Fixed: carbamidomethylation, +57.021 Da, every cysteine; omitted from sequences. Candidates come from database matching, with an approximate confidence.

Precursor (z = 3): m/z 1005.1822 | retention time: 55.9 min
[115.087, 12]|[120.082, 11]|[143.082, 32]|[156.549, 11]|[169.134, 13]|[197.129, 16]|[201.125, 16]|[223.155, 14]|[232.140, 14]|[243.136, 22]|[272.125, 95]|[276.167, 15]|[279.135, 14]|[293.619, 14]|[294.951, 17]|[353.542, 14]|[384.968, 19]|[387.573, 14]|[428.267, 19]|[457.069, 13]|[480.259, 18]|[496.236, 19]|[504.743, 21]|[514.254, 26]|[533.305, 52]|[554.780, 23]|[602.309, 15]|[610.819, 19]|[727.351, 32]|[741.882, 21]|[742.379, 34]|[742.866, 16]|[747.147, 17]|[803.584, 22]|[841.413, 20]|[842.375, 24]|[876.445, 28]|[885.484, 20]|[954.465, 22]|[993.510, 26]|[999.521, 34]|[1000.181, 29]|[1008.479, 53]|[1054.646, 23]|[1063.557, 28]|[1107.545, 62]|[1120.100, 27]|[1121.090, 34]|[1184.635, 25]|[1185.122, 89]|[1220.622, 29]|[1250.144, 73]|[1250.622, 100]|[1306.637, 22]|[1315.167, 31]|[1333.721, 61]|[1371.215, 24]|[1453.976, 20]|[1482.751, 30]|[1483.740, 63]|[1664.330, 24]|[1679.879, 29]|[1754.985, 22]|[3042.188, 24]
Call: AAELEMELNEHSLVIDTLKEVDETRK at M+1 (0.90)
Mods: none
Monoisotopic mass: 3011.5121 Da
Bond coverage: 9 of 25
Source protein: Prefoldin subunit 2 (PFDN2, Q9UHV9)
Stretches of unproven order: L4-E5, N9-I15, D16-K19, E20-D22, E23-K26
Identified fragments: b3 at 272.125 | y21²⁺ at 1250.144 | y11 at 1333.721 | y4 at 533.305 | b2 at 143.082 | y18²⁺ at 1063.557 | y7 at 876.445 | y19²⁺ at 1120.100 | b5 at 514.254 | y20²⁺ at 1184.635 | y23²⁺ at 1371.215 | b5-H2O at 496.236 | a2 at 115.087

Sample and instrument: Source organism: Homo sapiens. The peptides result from digestion with trypsin. Frag. method: HCD.